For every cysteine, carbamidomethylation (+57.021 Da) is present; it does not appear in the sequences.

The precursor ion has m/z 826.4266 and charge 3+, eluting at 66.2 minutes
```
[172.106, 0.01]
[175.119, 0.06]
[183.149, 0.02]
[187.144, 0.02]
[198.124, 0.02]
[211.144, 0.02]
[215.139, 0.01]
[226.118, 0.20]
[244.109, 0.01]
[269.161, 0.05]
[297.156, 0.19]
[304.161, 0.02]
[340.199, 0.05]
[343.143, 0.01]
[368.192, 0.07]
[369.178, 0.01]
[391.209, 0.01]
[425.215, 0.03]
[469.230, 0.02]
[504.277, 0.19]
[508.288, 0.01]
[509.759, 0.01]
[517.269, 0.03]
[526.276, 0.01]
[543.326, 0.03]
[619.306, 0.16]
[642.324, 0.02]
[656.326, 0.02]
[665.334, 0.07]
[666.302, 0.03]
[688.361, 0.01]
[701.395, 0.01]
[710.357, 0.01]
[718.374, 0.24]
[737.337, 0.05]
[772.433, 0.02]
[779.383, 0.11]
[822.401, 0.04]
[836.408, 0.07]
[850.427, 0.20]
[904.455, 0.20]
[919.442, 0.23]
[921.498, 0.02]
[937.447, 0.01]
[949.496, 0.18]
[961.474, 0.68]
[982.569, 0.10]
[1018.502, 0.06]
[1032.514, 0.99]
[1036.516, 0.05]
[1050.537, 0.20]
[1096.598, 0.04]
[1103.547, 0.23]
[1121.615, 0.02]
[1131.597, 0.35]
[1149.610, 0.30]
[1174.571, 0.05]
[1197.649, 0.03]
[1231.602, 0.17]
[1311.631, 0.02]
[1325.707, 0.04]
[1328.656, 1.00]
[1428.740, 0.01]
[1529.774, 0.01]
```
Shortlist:
1) IPMNSVHAVTVPGAAAGWVDTVER: 99%
Chemical formula: C109H173N31O33S; Theoretical neutral mass: 2476.2533 Da; Precursor mass error: +1.9 ppm; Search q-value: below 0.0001; Residues the ladder does not order: I1-P2, M3-V6, T21-V22
Fragment matches: y1 175.12, y2 304.16, y4 504.28, y5 619.31, y6 718.37, y7 904.46, y8 961.47, y9 1032.51, y10 1103.55, y11 1174.57, y12 1231.60, y13 1328.66, b2 211.14, b6 642.32, b7 779.38, b8 850.43, b9 949.50, b10 1050.54, b11 1149.61, y13-17 1311.63, y13-17^2 656.33, b10-17^2 517.27, b11-18 1131.60, b15-17 1428.74, a2 183.15, a9 921.50, a11 1121.62, internal PGA 226.12, internal GW 244.11, internal PGAA 297.16, internal PMN 343.14, internal PGAAA 368.19, internal PGAAAG 425.22, internal PMNSVH 666.30
Likely interfering peptide: TILGATNPLASAPGTIR [z=2] - b2 215.14, y5 543.33, y7 701.40, y8 772.43, y10 982.57

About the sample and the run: Species sampled: Sordaria macrospora. Recorded for this sample: strain: R19027 (wild type); genotype: wild type; genome: PRJNA391581; material: mycelium; time: 7 days; medium: BMM liquid medium; method: trypsin digestion, pH 8. The protein sample was treated with trypsin for digestion.